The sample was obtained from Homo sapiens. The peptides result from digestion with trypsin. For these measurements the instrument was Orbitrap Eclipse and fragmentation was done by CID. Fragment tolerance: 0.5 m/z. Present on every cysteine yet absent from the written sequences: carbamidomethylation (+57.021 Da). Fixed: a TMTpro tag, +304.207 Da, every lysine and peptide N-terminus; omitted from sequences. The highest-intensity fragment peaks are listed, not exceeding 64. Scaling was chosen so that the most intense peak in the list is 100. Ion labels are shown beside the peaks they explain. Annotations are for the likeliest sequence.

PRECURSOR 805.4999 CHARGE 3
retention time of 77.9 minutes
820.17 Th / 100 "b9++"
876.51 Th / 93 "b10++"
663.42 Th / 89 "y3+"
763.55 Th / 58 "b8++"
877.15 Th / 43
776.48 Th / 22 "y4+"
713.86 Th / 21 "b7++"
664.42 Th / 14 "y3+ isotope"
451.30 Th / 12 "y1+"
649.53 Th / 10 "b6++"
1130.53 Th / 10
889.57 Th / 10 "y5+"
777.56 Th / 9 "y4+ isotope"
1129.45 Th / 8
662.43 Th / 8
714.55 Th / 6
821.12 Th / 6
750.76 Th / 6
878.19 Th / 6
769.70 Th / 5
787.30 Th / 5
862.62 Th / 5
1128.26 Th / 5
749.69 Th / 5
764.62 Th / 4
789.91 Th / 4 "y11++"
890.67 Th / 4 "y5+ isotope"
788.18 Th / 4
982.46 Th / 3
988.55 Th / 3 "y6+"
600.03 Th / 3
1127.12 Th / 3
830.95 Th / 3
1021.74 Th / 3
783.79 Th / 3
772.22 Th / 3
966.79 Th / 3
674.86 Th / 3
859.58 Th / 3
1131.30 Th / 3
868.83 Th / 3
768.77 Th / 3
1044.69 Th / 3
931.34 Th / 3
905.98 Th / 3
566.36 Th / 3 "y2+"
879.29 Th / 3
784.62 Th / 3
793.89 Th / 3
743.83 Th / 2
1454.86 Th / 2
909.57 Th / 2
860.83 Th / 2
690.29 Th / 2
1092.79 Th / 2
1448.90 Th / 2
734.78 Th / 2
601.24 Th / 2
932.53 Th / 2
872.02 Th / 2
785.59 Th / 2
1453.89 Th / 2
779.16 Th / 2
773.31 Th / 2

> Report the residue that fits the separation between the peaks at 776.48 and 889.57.
The gap amounts to 113.09; the matching residue is leucine or isoleucine (L/I) at residue mass 113.08.

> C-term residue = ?
K = lysine.

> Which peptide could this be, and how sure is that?
KVNFTVEVLLPDK (confidence 99%)

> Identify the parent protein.
SEC14-like protein 2 (SEC14L2, O76054), residues 376 to 388.

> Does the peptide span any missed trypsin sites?
1 left uncut: after K1.

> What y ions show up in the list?
y1, y2, y3, y4, y5, y6 and y11.

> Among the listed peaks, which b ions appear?
b6, b7, b8, b9 and b10.